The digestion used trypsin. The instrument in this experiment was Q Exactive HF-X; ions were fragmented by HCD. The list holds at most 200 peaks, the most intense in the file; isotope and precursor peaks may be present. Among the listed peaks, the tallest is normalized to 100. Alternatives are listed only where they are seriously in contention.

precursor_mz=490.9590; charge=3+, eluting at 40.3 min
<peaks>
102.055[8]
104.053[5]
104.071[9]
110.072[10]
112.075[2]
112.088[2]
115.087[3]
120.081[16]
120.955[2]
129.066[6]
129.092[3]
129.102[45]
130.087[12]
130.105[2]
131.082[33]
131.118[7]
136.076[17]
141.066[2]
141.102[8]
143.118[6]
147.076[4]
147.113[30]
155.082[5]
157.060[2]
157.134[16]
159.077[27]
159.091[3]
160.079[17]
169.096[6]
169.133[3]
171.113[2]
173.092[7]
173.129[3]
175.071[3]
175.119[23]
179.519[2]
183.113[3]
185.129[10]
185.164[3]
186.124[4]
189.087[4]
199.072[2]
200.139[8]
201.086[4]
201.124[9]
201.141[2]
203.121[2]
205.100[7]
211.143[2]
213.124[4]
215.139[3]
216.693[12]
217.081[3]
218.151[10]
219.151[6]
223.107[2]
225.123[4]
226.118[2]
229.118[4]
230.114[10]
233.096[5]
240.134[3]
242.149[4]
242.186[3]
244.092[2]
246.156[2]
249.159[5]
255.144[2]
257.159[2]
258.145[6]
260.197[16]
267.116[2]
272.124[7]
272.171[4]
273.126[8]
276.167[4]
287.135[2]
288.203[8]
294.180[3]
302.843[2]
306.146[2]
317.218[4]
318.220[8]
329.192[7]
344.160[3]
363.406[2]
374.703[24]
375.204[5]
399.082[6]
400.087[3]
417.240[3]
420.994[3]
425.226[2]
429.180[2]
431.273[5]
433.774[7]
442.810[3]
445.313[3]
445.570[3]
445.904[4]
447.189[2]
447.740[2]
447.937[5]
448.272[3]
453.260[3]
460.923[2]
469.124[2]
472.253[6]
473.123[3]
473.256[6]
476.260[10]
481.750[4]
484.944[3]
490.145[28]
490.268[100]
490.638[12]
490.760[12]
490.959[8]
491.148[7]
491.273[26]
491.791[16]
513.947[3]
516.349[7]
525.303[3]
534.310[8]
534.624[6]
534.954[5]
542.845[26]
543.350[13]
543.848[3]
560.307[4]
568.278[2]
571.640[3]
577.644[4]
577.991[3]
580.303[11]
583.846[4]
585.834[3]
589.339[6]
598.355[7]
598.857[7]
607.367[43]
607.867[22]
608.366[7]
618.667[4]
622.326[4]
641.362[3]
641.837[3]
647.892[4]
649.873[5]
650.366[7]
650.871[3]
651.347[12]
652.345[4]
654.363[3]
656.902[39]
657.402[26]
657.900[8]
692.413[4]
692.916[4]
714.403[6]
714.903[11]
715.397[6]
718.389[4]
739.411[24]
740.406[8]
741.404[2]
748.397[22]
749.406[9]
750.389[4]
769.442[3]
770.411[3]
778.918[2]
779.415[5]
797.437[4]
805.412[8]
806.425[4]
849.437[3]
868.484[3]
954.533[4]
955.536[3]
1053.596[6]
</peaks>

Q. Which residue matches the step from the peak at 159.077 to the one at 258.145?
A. Difference 99.068, in line with valine (V) (residue mass 99.068).

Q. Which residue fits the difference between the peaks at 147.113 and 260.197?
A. With a residue mass of 113.084, leucine or isoleucine (L/I) matches the gap of 113.084.

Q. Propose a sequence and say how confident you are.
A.
  SAVEAERLVAGKLK, 99%

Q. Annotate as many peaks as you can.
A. 147.11 -> y1; 260.20 -> y2; 445.31 -> y4; 516.35 -> y5; 442.81 -> y8++; 542.85 -> y10++; 607.37 -> y11++; 656.90 -> y12++; 692.41 -> y13++; 159.08 -> b2; 258.15 -> b3; 129.10 -> y1-H2O; 130.09 -> y1-NH3; 242.19 -> y2-H2O; 598.36 -> y11-H2O++; 647.89 -> y12-H2O++; 141.07 -> b2-H2O; 240.13 -> b3-H2O; 654.36 -> b13-NH3++; 131.08 -> a2; 490.96 -> parent+++; 257.16 -> AGK internal; 102.06 -> imm E; 112.09 -> imm R-NH3; 130.11 -> y1-H2O isotope; 543.35 -> y10++ isotope; 543.85 -> y10++ 2nd isotope; 598.86 -> y11-H2O++ isotope; 607.87 -> y11++ isotope; 608.37 -> y11++ 2nd isotope; 657.40 -> y12++ isotope; 657.90 -> y12++ 2nd isotope; 692.92 -> y13++ isotope

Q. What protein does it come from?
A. Dolichyl-diphosphooligosaccharide--protein glycosyltransferase subunit 1 (Rpn1, Q91YQ5), residues 566 to 579.